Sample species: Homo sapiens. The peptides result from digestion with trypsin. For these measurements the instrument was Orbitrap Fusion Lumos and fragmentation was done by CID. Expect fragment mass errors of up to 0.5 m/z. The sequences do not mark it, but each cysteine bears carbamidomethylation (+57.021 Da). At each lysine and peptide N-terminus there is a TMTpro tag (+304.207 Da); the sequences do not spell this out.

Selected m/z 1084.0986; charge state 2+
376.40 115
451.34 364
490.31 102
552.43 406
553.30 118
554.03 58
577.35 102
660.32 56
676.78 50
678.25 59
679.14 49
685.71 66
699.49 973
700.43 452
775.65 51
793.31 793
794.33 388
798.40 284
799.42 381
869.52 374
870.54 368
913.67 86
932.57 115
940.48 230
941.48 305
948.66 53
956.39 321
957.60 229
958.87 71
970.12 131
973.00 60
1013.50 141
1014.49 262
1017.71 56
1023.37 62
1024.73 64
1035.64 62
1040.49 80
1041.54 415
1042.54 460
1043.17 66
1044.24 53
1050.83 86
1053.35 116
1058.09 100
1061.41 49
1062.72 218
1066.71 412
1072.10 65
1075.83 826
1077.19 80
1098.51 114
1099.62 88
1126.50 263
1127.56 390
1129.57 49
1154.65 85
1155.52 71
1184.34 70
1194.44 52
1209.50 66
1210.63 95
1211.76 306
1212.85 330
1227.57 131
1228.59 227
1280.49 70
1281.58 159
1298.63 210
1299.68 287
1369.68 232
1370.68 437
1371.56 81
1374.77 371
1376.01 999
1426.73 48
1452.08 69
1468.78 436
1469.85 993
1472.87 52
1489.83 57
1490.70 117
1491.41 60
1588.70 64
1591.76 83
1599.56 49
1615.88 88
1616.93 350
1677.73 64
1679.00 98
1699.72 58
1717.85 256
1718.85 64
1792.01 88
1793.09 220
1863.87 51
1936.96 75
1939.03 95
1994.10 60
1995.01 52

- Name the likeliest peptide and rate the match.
  1) ANSTDYGLTAAVFTK (prob. 99%)

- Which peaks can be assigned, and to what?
  699.49,y(3)+
793.31,b(5)+
700.43,y(3)+ iso1
1468.78,b(12)+
1041.54,y(7)+
552.43,y(2)+
794.33,b(5)+ iso1
869.52,y(5)+
1374.77,y(10)+
451.34,y(1)+
956.39,b(6)+
1211.76,y(9)+
798.40,y(4)+
1126.50,b(8)+
1369.68,b(11)+
940.48,y(6)+
1298.63,b(10)+
1281.58,b(10)-NH3+
1013.50,b(7)+
1227.57,b(9)+
553.30,y(2)+ iso1
376.40,b(1)+
577.35,b(3)+
490.31,b(2)+
1210.63,b(9)-NH3+
1792.01,y(14)+
1615.88,b(13)+
1154.65,y(8)+
1155.52,y(8)+ iso1
1280.49,b(10)-H2O+
1209.50,b(9)-H2O+
1024.73,y(7)-NH3+
678.25,b(4)+
1699.72,b(14)-NH3+
1489.83,y(11)+
660.32,b(4)-H2O+
1472.87,y(11)-NH3+